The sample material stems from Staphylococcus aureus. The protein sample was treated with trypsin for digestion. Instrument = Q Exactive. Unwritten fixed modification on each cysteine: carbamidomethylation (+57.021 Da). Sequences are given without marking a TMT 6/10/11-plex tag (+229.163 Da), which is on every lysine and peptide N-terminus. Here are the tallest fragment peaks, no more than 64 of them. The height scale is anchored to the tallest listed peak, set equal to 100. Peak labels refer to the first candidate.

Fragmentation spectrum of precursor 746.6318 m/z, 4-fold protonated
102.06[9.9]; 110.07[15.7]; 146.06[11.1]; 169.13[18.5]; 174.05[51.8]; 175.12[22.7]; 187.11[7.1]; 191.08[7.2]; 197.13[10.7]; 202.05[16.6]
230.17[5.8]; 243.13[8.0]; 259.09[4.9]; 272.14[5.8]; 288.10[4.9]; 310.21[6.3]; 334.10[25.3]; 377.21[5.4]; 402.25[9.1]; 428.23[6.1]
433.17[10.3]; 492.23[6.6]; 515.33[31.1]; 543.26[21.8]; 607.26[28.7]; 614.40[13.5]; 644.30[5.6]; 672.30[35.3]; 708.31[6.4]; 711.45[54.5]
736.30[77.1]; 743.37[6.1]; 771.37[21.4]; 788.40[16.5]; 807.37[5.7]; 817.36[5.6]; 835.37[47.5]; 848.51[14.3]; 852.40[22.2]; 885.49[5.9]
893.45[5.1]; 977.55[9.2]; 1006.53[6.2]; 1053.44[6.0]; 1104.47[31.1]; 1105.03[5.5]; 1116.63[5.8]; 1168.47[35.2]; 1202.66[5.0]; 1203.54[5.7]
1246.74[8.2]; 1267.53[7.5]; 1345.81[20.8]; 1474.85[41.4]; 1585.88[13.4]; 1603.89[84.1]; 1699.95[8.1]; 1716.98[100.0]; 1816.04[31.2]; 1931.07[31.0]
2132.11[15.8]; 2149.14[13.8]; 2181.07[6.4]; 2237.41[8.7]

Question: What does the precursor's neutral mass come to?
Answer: 2982.498 Da, found by subtracting 1.00728 from the m/z and multiplying the difference by 4.

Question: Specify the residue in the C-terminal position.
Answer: Arginine, written R.

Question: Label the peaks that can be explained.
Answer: 175.12: y1 +R | 402.25: y3 +LN | 515.33: y4 +L | 614.40: y5 +V | 711.45: y6 +P | 848.51: y7 +H | 977.55: y8 +E | 1246.74: y10 +IR | 1345.81: y11 +V | 1474.85: y12 +E | 1603.89: y13 +E | 1716.98: y14 +L | 1816.04: y15 +V | 1931.07: y16 +D | 2149.14: y17 +W[Dioxidation] | 377.21: b1 +M[Oxidation] | 492.23: b2 +D | 607.26: b3 +D | 736.30: b4 +E | 835.37: b5 +V | 1053.44: b6 +W[Dioxidation] | 1168.47: b7 +D | 1267.53: b8 +V | 272.14: y2-NH3 | 1116.63: y9-NH3 | 1585.88: y13-H2O | 1699.95: y14-NH3 | 2132.11: y17-NH3 | 428.23: b2-CH4SO | 543.26: b3-CH4SO | 672.30: b4-CH4SO | 771.37: b5-CH4SO | 817.36: b5-H2O | 1104.47: b7-CH4SO | 1203.54: b8-CH4SO | 708.31: a4 | 807.37: a5 | 169.13: internal-PV-CO | 197.13: internal-PV | 243.13: internal-LE | 259.09: internal-EE | 310.21: internal-PVL | 334.10: internal-W[Dioxidation]D | 433.17: internal-VW[Dioxidation]D | 102.06: Imm-E | 110.07: Imm-H | 230.17: tag ion

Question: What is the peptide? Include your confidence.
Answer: M[Oxidation]DDEVW[Dioxidation]DVLEEVIREHPVLLNR 0.90

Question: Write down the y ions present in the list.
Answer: y1, y3, y4, y5, y6, y7, y8, y10, y11, y12, y13, y14, y15, y16 and y17.

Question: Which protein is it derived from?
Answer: DNA-directed RNA polymerase subunit beta' (rpoC, P0C1T4), residues 393 to 414; the same sequence is also encoded elsewhere (other genes: 1).

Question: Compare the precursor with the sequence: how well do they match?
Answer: Theoretical m/z 746.6313; mass error +0.7 ppm.

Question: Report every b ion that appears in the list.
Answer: b1, b2, b3, b4, b5, b6, b7 and b8.